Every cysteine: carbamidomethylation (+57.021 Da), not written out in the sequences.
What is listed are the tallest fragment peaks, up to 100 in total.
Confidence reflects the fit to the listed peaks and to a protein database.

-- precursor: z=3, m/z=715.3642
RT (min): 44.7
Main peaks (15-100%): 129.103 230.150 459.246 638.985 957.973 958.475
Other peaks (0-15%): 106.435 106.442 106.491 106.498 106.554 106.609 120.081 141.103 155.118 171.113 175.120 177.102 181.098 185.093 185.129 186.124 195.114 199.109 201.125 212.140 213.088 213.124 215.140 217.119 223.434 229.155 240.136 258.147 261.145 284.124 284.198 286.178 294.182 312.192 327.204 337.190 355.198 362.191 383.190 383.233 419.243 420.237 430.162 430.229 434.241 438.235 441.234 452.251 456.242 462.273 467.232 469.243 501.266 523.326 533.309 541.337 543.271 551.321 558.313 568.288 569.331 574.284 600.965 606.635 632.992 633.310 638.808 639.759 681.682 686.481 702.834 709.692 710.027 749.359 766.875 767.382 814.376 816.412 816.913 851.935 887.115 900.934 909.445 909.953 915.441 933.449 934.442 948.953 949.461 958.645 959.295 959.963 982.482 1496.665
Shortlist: {"TKPDAVKQEVDRNEDMIR": "99%"}
Modifications: none; Elemental formula: C88H150N28O32S; Calculated mass: 2143.0692 Da; Precursor error: +0.7 ppm; Share of listed intensity explained: 52%; Bonds covered: 12 of 17; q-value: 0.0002
Peak assignments: 175.120 y1 | 212.140 b2-H2O | 213.124 b2-NH3 | 230.150 b2 | 284.124 PDA internal | 327.204 b3 | 419.243 y3 | 467.232 y7++ | 574.284 y9++ | 606.635 y15+++ | 638.808 y10++ | 638.985 y16+++ | 681.682 y17+++ | 702.834 y11++ | 709.692 precursor-NH3+++ | 710.027 precursor-NH3+++ isotope | 766.875 y12++ | 767.382 y12++ isotope | 816.412 y13++ | 816.913 y13++ isotope | 851.935 y14++ | 900.934 y15-NH3++ | 909.445 y15++ | 909.953 y15++ isotope | 915.441 y7-H2O | 933.449 y7 | 948.953 y16-H2O++ | 949.461 y16-NH3++ | 957.973 y16++ | 958.475 y16++ isotope

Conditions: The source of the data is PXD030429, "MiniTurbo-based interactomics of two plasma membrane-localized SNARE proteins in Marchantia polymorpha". The sample was sourced from Marchantia polymorpha. The peptides come from proteins digested with trypsin. The spectra come from Q Exactive, and fragmentation was by HCD.